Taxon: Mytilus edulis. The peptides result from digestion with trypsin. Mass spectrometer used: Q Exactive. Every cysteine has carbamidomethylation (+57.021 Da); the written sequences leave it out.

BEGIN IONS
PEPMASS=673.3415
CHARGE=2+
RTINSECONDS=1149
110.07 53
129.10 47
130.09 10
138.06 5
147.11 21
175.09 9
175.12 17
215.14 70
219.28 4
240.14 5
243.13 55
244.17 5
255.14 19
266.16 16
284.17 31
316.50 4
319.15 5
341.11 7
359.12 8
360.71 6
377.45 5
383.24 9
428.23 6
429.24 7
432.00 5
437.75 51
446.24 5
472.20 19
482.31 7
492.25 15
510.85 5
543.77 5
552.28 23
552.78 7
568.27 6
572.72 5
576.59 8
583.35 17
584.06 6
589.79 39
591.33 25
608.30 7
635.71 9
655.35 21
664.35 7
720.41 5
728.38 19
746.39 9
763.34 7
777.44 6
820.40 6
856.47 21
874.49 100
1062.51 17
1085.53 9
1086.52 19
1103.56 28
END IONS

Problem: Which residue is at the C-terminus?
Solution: K (lysine).

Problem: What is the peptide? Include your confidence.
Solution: LEGGDPGHTVVHK 0.90

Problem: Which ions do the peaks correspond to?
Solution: y_8 at 874.49 | a_2 at 215.14 | b_2 at 243.13 | imm H at 110.07 | y_8++ at 437.75 | y_1-H2O at 129.10 | y_2 at 284.17 | y_11 at 1103.56 | PGHTVV internal at 591.33 | y_11++ at 552.28 | y_1 at 147.11 | y_8-H2O at 856.47 | y_11-NH3 at 1086.52 | b_5 at 472.20 | y_5 at 583.35 | b_11 at 1062.51 | y_2-H2O at 266.16 | PGHTV internal at 492.25 | y_1-NH3 at 130.09 | y_3 at 383.24 | EGGD internal at 359.12 | y_8-NH3++ at 429.24 | b_8 at 763.34 | y_4 at 482.31 | y_7 at 777.44 | y_6++ at 360.71 | y_6 at 720.41 | y_11-NH3++ at 543.77

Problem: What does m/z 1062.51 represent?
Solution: The annotation at m/z 1062.51 is b_11, which stands for the first 11 residues (LEGGDPGHTVV), charge 1+.